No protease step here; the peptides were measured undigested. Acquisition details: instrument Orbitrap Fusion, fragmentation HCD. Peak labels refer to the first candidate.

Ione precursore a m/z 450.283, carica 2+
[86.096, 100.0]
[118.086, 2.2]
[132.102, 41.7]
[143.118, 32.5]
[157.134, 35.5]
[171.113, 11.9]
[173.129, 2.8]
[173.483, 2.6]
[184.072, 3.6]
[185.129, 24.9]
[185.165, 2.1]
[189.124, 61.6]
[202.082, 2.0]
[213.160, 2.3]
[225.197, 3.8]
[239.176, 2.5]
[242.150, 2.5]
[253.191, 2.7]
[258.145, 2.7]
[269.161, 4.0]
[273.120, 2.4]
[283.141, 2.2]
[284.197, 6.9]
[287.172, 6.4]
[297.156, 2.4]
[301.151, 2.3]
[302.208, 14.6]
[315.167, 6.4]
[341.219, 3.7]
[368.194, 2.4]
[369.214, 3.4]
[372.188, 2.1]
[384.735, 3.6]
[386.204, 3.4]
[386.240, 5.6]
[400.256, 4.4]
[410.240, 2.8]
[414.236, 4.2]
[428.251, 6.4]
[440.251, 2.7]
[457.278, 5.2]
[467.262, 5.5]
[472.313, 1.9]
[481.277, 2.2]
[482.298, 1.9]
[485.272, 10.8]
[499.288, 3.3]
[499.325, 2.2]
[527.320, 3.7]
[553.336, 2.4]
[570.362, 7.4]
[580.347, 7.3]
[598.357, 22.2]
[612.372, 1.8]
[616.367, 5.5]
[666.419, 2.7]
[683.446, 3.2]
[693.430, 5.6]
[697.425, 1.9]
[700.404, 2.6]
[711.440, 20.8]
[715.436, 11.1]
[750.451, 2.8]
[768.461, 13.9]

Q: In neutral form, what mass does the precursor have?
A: Result 898.551 Da; calc: (m/z − 1.00728) × 2.

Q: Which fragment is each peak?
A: 86.10: imm L/I, 189.12: y2, 132.10: y1, 157.13: a2, 185.13: b2, 598.36: b7, 711.44: b8, 302.21: y3, 768.46: b9, 171.11: y2-H2O, 715.44: y8, 485.27: b6, 570.36: a7, 580.35: b7-H2O, 284.20: b3, 428.25: b5, 315.17: internal GSGI, 693.43: b8-H2O, 467.26: b6-H2O, 616.37: y7, 457.28: a6, 400.26: a5, 341.22: b4, 184.07: internal GSG-H2O, 683.45: a8, 750.45: b9-H2O, 410.24: b5-H2O, 258.15: internal SGI, 301.15: internal VGSG, 213.16: internal IV, 185.17: internal IV-CO, 202.08: internal GSG, 697.43: y8-H2O, 472.31: y5

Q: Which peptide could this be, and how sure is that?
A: AIVGSGILGL, secure, 99%

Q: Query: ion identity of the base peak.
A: The peak at m/z 86.096 belongs to imm L/I, i.e. the immonium ion of leucine or isoleucine.

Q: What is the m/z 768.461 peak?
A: The signal at m/z 768.461 corresponds to b9, namely the first 9 residues (AIVGSGILG), charge 1+.

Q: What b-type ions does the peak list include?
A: b2, b3, b4, b5, b6, b7, b8 and b9.